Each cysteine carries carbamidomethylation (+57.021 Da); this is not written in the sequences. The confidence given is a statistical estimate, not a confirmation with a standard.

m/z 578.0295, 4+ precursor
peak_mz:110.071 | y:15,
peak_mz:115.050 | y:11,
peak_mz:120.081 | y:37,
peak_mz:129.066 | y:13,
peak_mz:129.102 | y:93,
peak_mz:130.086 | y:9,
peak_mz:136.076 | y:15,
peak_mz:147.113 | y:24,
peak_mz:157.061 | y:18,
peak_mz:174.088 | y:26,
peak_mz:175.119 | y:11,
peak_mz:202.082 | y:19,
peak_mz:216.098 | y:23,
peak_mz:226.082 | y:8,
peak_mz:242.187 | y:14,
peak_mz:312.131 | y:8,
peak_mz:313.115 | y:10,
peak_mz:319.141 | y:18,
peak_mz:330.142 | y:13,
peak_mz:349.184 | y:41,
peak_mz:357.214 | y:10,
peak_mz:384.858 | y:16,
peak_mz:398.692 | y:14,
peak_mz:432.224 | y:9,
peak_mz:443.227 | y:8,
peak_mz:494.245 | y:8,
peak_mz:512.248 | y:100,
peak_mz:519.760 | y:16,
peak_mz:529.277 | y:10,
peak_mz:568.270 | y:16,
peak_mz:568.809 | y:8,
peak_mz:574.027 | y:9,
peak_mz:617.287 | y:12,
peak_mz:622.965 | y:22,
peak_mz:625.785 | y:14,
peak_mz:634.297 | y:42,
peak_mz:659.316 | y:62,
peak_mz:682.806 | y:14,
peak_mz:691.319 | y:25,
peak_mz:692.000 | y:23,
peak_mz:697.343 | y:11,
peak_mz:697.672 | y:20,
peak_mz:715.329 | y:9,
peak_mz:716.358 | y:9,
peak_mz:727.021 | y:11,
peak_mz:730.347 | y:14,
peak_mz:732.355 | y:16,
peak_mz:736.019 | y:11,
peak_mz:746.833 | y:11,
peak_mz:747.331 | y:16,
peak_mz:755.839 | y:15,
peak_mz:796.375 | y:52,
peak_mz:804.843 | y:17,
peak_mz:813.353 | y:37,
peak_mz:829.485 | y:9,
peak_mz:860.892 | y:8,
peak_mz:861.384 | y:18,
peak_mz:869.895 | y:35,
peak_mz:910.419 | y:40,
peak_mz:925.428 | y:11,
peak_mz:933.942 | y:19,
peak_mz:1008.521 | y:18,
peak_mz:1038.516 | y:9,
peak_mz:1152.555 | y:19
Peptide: NSQIKLDENN[Deamidated]NKNHFYSSR, 65%; alternatively NSQIKLDENNN[Deamidated]KNHFYSSR, 30%; alternatively NSQIKLDEN[Deamidated]NNKNHFYSSR, 5%
Positional isomers that this scan does not fully resolve.
Neutral mass: 2308.089 Da
Fragment ions for the leading candidate: 175.12 = y1, 349.18 = y3, 512.25 = y4, 659.32 = y5, 796.38 = y6, 398.69 = y6^2, 910.42 = y7, 1038.52 = y8, 519.76 = y8^2, 1152.56 = y9, 384.86 = y9^3, 634.30 = y10^2, 691.32 = y11^2, 755.84 = y12^2, 813.35 = y13^2, 869.90 = y14^2, 933.94 = y15^2, 622.97 = y15^3, 732.36 = y18^3, 202.08 = b2, 330.14 = b3, 443.23 = b4, 494.25 = y4-18, 568.27 = y9-17^2, 625.79 = y10-17^2, 682.81 = y11-17^2, 746.83 = y12-18^2, 747.33 = y12-17^2, 804.84 = y13-17^2, 860.89 = y14-18^2, 861.38 = y14-17^2, 925.43 = y15-17^2, 312.13 = b3-18, 313.12 = b3-17, 174.09 = a2, 216.10 = internal-SQ, 242.19 = internal-IK, 357.21 = internal-KLD, 110.07 = immonium H, 120.08 = immonium F, 136.08 = immonium Y

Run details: The sample under study is from Borreliella burgdorferi. Conditions of this sample: run type: fraction series; strain: B31-5A4; extract: total proteome, high pH reversed-phase fractionation; fraction: fraction 14.